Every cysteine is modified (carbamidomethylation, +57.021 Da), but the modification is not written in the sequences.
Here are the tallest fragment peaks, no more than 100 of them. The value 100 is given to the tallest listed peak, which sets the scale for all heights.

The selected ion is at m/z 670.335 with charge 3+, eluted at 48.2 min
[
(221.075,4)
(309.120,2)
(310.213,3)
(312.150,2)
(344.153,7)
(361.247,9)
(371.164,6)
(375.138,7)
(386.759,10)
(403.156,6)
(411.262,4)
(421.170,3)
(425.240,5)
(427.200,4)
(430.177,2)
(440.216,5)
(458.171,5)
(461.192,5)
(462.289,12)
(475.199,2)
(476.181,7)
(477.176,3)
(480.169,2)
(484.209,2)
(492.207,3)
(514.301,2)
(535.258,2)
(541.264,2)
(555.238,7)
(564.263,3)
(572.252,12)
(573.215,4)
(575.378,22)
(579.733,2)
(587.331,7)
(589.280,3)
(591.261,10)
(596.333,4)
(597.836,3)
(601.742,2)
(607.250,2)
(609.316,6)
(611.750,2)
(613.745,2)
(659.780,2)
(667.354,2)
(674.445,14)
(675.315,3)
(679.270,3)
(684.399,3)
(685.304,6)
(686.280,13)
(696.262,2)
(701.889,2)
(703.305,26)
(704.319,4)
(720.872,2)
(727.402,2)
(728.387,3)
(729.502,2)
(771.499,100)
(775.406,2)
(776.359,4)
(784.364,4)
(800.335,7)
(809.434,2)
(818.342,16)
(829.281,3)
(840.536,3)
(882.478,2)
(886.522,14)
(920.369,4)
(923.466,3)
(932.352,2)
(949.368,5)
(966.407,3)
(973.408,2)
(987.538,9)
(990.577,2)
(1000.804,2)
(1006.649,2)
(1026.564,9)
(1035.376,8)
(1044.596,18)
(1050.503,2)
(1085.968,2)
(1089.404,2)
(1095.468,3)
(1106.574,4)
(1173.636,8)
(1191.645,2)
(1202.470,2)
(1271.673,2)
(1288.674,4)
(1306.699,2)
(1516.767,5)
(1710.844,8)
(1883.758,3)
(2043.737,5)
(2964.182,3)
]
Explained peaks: 361.25 y3; 462.29 y4; 575.38 y5; 674.45 y6; 771.50 y7; 886.52 y8; 1044.60 y10; 1191.65 y11; 596.33 y11++; 1306.70 y12; 375.14 b3; 476.18 b4; 703.31 b6; 818.34 b7; 1026.56 y10-H2O; 1173.64 y11-H2O; 587.33 y11-H2O++; 1288.67 y12-H2O; 701.89 y13-NH3++; 1516.77 y14-NH3; 809.43 y15-NH3++; 458.17 b4-H2O; 685.30 b6-H2O; 686.28 b6-NH3; 800.34 b7-H2O; 675.32 a6; 310.21 int PVI; 411.26 int PVIT; 421.17 int DFGT; 425.24 int DPVI; 475.20 int MQTN
Possible sequences:
1) DMQTNLDFGTDPVITTLK: secure, 99%
PTMs: none | Elemental formula: C87H141N21O31S | Calculated monoisotopic mass: 2007.9823 Da | Explained intensity: 58% | Backbone bonds with an ion: 11 of 17 | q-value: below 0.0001 | Organism: Flavobacterium johnsoniae

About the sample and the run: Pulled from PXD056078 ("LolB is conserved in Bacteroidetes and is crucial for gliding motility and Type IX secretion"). This sample is of Flavobacterium johnsoniae origin. Proteolysis: trypsin. Spectra were acquired on timsTOF Pro.